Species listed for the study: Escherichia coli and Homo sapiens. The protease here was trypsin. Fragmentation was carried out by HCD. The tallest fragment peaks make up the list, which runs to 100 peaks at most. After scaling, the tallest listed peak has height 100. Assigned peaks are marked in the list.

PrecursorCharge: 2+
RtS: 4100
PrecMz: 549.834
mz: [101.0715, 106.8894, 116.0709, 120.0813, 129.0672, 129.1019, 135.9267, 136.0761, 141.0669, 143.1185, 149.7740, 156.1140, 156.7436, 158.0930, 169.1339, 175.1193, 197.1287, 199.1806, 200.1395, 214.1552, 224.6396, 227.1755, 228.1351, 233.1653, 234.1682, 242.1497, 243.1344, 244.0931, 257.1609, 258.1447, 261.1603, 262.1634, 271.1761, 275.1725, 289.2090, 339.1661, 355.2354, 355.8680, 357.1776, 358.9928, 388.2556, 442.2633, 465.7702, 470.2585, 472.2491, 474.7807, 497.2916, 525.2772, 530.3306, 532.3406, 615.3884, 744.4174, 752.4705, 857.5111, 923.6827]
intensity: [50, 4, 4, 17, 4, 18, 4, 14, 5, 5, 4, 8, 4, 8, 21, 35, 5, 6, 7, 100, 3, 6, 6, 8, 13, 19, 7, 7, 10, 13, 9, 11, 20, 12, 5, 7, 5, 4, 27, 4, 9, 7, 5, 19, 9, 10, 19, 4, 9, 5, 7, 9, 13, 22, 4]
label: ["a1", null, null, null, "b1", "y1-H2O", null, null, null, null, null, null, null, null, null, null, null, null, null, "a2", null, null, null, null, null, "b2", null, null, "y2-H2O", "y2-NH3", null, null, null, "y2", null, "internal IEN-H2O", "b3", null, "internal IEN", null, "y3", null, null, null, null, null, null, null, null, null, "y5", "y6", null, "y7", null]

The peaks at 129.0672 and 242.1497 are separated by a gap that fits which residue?
The gap is 113.0825, which matches leucine or isoleucine (L/I), residue mass 113.0841.

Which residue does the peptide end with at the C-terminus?
Residue: lysine (K).

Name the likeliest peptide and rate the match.
(cam)-AIIENLIQK (high)

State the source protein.
Carboxypeptidase D (CPD, O75976, Homo sapiens), residues 1078 to 1086.

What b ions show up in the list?
b1, b2 and b3.

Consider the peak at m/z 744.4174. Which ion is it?
The ion y6 gives the peak at m/z 744.4174; it corresponds to the last 6 residues (ENLIQK), charge 1+.

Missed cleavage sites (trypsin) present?
No, none.